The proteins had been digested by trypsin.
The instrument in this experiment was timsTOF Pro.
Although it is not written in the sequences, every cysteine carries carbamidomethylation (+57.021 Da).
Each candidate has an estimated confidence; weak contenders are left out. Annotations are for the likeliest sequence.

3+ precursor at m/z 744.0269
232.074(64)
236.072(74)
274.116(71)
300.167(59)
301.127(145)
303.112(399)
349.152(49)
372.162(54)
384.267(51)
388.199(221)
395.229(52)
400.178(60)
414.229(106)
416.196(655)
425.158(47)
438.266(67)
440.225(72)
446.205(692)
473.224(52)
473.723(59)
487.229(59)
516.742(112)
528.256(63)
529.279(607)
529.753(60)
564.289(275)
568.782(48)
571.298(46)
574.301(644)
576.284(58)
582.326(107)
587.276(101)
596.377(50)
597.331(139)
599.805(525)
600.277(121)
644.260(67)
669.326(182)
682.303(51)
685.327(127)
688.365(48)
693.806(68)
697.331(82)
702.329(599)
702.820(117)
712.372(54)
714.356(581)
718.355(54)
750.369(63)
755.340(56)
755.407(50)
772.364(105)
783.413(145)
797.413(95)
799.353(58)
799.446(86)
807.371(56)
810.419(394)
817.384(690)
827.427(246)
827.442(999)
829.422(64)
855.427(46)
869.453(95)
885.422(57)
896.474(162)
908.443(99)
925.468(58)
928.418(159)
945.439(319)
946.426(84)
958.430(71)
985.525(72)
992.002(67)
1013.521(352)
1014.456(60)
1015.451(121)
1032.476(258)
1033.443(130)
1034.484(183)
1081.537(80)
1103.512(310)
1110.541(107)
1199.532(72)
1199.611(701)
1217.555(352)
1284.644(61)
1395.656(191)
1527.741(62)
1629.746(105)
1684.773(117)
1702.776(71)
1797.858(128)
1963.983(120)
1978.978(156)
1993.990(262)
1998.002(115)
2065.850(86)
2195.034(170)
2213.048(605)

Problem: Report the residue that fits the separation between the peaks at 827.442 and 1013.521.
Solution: gap=186.079; residue=tryptophan (W); residue mass=186.079

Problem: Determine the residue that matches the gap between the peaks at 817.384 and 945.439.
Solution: The interval measures 128.055 and matches glutamine (Q), residue mass 128.059.

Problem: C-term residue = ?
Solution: It is cysteine (C).

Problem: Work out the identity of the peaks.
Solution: 232.074 = b2, 236.072 = y2, 301.127 = internal WN, 303.112 = b3, 349.152 = y3, 388.199 = a4, 416.196 = b4, 446.205 = y4, 473.224 = y8++, 473.723 = y8++ isotope, 516.742 = y9++, 528.256 = internal NLWN, 529.279 = b5, 574.301 = y5, 600.277 = y11-H2O++, 685.327 = y6-H2O, 693.806 = y12-NH3++, 697.331 = b7-NH3, 714.356 = b7, 799.446 = a8, 807.371 = y14-NH3++, 810.419 = b8-NH3, 817.384 = y7, 827.442 = b8, 928.418 = y8-NH3, 945.439 = y8, 985.525 = a9, 1013.521 = b9, 1014.456 = y9-H2O, 1015.451 = y9-NH3, 1032.476 = y9, 1103.512 = y10, 1110.541 = b10-NH3, 1217.555 = y11, 1527.741 = b14, 1684.773 = y15-NH3, 1797.858 = y16-NH3

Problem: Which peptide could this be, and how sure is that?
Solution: {"CAAIIANLWNASQNEKPIGC": 0.99}